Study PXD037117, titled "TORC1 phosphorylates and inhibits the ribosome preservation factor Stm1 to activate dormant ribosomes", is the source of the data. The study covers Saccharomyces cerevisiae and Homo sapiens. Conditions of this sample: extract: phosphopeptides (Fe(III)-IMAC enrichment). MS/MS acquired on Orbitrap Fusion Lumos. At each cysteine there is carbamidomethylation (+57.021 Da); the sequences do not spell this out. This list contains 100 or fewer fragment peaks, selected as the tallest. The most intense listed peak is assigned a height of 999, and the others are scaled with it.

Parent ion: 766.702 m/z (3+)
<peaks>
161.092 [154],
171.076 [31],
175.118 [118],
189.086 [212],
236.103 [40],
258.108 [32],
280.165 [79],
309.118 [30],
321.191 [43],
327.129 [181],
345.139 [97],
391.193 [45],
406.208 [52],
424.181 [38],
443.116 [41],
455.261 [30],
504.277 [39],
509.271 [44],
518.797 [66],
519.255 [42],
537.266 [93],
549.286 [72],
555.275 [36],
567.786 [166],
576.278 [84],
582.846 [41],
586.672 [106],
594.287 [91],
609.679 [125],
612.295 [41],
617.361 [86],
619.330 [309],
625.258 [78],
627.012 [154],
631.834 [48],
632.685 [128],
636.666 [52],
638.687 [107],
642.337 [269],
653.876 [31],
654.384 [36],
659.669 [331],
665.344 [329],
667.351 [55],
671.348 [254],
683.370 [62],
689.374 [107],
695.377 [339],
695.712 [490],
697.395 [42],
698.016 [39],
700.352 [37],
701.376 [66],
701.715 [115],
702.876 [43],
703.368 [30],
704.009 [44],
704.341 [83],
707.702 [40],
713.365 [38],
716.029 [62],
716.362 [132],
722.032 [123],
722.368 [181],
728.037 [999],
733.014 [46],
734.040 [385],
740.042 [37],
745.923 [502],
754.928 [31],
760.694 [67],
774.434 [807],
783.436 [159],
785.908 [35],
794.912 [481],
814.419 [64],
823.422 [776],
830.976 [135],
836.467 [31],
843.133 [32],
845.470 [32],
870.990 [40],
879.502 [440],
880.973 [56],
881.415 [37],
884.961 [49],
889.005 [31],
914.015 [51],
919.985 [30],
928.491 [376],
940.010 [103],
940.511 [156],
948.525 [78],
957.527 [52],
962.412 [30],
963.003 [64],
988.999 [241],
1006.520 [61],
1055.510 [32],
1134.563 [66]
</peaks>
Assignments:
175.118: y1 +R
391.193: y3 +SE
504.277: y4 +L
617.361: y5 +L
881.415: y7 +PS[+79.9663]
519.255: y8²⁺ +R
1134.563: y9 +P
567.786: y9²⁺
631.834: y10²⁺ +K
667.351: y11²⁺ +A
702.876: y12²⁺ +A
794.912: y14²⁺ +PS
823.422: y15²⁺ +G
928.491: y17²⁺ +PL
1055.510: y19²⁺ +SS[+79.9663]
704.009: y19³⁺
733.014: y20³⁺ +S
189.086: b2 +TS
443.116: b4 +SS[+79.9663]
783.436: y7-H3PO4
518.797: y9-H3PO4²⁺
582.846: y10-H3PO4²⁺
653.876: y12-H3PO4²⁺
697.395: y13-H3PO4²⁺
745.923: y14-H3PO4²⁺
785.908: y14-H2O²⁺
774.434: y15-H3PO4²⁺
814.419: y15-H2O²⁺
830.976: y16-H3PO4²⁺
879.502: y17-H3PO4²⁺
919.985: y17-NH3²⁺
963.003: y18-H3PO4²⁺
1006.520: y19-H3PO4²⁺
171.076: b2-H2O
258.108: b3-H2O
345.139: b4-H3PO4
555.275: b6-H3PO4
612.295: b7-H3PO4
161.092: a2
734.040: parent-H3PO4³⁺
760.694: parent-H2O³⁺
455.261: internal PSAAK
654.384: y12-H3PO4²⁺ isotope
703.368: y12²⁺ isotope
704.341: y19³⁺ isotope
Putative peptide: TSSS[+79.9663]PLGPSAAKPRPS[+79.9663]LLSER
Certainty: strong
PTMs: phosphorylation on S4 and phosphorylation on S16
Chemical formula: C91H158N28O37P2
Monoisotopic mass: 2297.0818 Da
Intensity explained: 47%